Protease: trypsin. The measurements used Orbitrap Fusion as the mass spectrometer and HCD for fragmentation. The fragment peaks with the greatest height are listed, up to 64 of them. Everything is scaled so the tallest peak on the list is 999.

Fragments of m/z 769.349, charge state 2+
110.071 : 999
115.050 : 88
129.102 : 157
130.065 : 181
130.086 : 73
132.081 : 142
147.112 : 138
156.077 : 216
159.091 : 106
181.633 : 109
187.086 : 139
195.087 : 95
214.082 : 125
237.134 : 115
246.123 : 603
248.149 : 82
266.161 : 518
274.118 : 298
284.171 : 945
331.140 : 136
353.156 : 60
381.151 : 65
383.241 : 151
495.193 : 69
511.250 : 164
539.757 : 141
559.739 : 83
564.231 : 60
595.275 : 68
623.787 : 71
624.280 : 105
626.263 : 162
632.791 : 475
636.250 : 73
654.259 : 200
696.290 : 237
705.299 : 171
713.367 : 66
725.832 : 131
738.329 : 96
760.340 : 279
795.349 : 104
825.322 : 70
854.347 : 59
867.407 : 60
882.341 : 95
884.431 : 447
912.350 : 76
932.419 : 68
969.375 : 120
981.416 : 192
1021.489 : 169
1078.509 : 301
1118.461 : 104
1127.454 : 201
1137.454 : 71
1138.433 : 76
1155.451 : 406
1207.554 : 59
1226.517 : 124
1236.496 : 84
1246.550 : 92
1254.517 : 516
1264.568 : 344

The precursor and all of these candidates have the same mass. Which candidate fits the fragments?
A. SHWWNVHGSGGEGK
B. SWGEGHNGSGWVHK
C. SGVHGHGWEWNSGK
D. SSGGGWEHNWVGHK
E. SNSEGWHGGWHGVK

B
b and y ions matched: 3 for A, 22 for B, 4 for C, 6 for D and 4 for E.

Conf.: confident
Fragment assignments: {"imm(H)": 110.071, "y1-H2O": 129.102, "y1-NH3": 130.086, "y1": 147.112, "imm(W)": 159.091, "int GH": 195.087, "int VH": 237.134, "a2": 246.123, "y2-H2O": 266.161, "b2": 274.118, "y2": 284.171, "b3": 331.140, "int GEGH": 381.151, "y3": 383.241, "y9^2+": 511.250, "y10^2+": 539.757, "y11-H2O^2+": 595.275, "y12-H2O^2+": 623.787, "y12-NH3^2+": 624.280, "a6": 626.263, "y12^2+": 632.791, "b6-H2O": 636.250, "b6": 654.259, "b13^2+": 696.290, "y6": 713.367, "y13^2+": 725.832, "prec-H2O^2+": 760.340, "b8": 825.322, "y8-NH3": 867.407, "y8": 884.431, "b9": 912.350, "b10": 969.375, "y9": 1021.489, "y10": 1078.509, "a11": 1127.454, "b11-H2O": 1137.454, "b11-NH3": 1138.433, "b11": 1155.451, "y11": 1207.554, "b12-H2O": 1236.496, "y12-H2O": 1246.550, "b12": 1254.517, "y12": 1264.568}